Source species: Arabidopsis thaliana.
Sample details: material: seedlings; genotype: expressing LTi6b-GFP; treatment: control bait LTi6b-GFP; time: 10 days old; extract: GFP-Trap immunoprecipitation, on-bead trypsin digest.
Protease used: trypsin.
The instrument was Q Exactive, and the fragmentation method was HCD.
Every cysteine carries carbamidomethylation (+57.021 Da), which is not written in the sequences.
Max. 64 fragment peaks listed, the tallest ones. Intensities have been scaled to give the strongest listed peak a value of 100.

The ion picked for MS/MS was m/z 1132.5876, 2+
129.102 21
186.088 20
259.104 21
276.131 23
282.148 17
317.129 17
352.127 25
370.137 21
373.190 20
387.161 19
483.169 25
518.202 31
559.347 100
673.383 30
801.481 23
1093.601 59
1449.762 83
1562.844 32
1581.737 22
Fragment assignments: y(5) = 559.35, y(6) = 673.38, y(7) = 801.48, y(9) = 1093.60, y(12) = 1449.76, y(13) = 1562.84, b(3) = 259.10, b(4) = 387.16, b(5) = 518.20, y(1)-H2O = 129.10, b(4)-NH3 = 370.14, internal GQ = 186.09, internal GQM = 317.13, internal QML = 373.19
Proposed sequence: SNGQMLAINEIYEKNPTTIK (90%)
Modifications: none
Formula: C98H162N26O33S
Matched intensity: 82%
Cleavages seen: 9 of 19
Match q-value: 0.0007
Observed mass: 2263.161 Da